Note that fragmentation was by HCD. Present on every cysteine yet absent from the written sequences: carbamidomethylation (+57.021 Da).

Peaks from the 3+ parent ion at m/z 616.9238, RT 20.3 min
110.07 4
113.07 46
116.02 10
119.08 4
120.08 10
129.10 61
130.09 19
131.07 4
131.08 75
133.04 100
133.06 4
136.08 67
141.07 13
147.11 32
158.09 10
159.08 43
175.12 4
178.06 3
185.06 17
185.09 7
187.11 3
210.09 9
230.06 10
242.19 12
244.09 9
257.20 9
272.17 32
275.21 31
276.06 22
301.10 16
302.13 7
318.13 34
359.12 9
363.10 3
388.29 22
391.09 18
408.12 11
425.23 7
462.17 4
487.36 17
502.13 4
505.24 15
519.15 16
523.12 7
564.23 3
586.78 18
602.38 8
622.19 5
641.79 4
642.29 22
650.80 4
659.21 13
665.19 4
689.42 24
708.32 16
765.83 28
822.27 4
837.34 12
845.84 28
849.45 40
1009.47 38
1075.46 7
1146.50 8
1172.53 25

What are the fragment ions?
- y1, 147.11
- y2, 275.21
- y3, 388.29
- y4, 487.36
- y5, 602.38
- y6, 689.42
- y7, 849.45
- y7 2+, 425.23
- y8, 1009.47
- y8 2+, 505.24
- y9, 1172.53
- y9 2+, 586.78
- y10 2+, 650.80
- y11 2+, 708.32
- y12 2+, 765.83
- y13 2+, 845.84
- y13 3+, 564.23
- b2, 159.08
- y1-H2O, 129.10
- y1-NH3, 130.09
- y2-H2O, 257.20
- y10-H2O 2+, 641.79
- y10-NH3 2+, 642.29
- y13-NH3 2+, 837.34
- b2-H2O, 141.07
- b3-H2O, 301.10
- b6-H2O, 659.21
- b7-H2O, 822.27
- a2, 131.08
- internal LK, 242.19
- internal DQ, 244.09
- internal CD, 276.06
- internal SDV, 302.13
- internal DDQ, 359.12
- internal CSD, 363.10
- internal CDD, 391.09
- internal CSDV, 462.17
- internal CDDQ, 519.15
- internal CCSD, 523.12
- C(cam) immonium, 133.04
- Y immonium, 136.08

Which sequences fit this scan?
{"GTCDDQYCCSDVLKK": "99%"}